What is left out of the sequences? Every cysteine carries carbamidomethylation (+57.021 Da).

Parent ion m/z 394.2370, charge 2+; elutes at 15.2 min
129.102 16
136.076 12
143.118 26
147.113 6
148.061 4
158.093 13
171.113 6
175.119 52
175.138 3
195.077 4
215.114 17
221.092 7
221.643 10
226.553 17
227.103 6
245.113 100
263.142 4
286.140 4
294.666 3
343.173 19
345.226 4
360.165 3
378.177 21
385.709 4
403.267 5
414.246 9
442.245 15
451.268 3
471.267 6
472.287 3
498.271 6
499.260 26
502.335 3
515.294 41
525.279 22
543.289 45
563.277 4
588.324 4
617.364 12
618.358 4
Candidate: GIDVGAKK
Chance of being right: 0.90
Modifications: none | Elemental formula: C34H62N10O11 | Calculated mass: 786.4600 Da | Mass error: -0.6 ppm | Matched intensity: 14% | Bonds covered: 4 of 7 | From protein: Monosaccharide ABC transporter ATP-binding protein, CUT2 family (Ferpe_1691, H9UE06) | Protein positions: 457-464 | Taxon: Fervidobacterium pennivorans | Precursor neutral mass: 786.459 Da | Residues whose order the peaks leave open: G1-I2, G5-K7
Ion assignments:
* 129.102 = y1-H2O
* 143.118 = a2
* 147.113 = y1
* 171.113 = b2
* 286.140 = b3
* 403.267 = y4
* 502.335 = y5
* 617.364 = y6

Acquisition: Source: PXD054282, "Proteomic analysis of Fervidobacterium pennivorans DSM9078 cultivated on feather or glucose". Species: Fervidobacterium pennivorans DSM 9078. Sample details: strain: DSM 9078; genome: CP003260. Proteolysis: trypsin. MS used: Orbitrap Exploris 480.